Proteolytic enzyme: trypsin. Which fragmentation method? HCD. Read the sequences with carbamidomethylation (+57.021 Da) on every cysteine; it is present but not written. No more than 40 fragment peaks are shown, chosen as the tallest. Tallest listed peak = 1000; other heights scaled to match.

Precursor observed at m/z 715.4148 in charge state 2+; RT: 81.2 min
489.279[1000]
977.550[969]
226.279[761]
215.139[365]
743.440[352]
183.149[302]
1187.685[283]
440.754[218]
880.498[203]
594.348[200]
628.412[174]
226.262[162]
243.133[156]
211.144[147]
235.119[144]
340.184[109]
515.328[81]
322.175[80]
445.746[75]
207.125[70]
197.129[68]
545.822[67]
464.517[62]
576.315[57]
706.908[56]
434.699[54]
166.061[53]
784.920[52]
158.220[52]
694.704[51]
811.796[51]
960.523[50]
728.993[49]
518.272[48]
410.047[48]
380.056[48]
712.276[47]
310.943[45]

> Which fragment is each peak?
515.328 y4+
628.412 y5+
743.440 y6+
880.498 y7+
440.754 y7++
977.550 y8+
489.279 y8++
545.822 y9++
1187.685 y10+
594.348 y10++
243.133 b2+
340.184 b3+
960.523 y8-NH3+
322.175 b3-H2O+
215.139 a2+
183.149 IP-CO internal
207.125 PH-CO internal
211.144 IP internal
235.119 PH internal
576.315 PHDLL internal

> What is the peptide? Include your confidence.
EIPLPHDLLLNR
Confidence: 99%
Alternative assignments: nothing close

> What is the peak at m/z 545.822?
Peak m/z 545.822 -> y9++: the last 9 residues (LPHDLLLNR), charge 2+.